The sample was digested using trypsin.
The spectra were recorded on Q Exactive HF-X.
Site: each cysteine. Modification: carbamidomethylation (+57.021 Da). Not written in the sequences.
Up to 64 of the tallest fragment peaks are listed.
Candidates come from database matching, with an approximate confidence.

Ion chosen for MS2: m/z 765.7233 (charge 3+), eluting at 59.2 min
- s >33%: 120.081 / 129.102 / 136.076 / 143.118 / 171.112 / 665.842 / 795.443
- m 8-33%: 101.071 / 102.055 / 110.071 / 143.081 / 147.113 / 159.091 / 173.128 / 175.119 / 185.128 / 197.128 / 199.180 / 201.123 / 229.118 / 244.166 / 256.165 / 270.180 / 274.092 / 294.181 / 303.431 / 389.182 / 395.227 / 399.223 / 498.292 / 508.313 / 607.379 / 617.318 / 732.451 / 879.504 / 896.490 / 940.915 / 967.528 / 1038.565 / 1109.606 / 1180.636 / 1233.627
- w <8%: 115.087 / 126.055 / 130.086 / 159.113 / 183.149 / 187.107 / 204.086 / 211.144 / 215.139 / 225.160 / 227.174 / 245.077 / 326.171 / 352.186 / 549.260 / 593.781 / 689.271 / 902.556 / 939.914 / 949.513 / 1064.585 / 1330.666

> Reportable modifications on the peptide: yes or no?
No.

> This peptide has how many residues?
It contains 23 residues.

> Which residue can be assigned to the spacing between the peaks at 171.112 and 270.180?
gap=99.068; residue=valine (V); residue mass=99.068

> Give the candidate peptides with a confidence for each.
AVVEVDESGTQAAAATGMVITFK
Confidence: 99%

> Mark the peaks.
147.11 y1 | 294.18 y2 | 395.23 y3 | 508.31 y4 | 607.38 y5 | 795.44 y7 | 896.49 y8 | 967.53 y9 | 1038.57 y10 | 1109.61 y11 | 1180.64 y12 | 171.11 b2 | 270.18 b3 | 399.22 b4 | 498.29 b5 | 129.10 y1-H2O | 130.09 y1-NH3 | 949.51 y9-H2O | 143.12 a2 | 115.09 int(AA-CO) | 143.08 int(AA) | 197.13 int(IT-H2O) | 201.12 int(VE-CO) | 215.14 int(IT) | 229.12 int(VE) | 245.08 int(DE) | 389.18 int(TGMV) | 101.07 imm Q | 102.06 imm E | 120.08 imm F

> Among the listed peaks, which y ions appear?
y1, y2, y3, y4, y5, y7, y8, y9, y10, y11 and y12.

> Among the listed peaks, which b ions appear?
b2, b3, b4 and b5.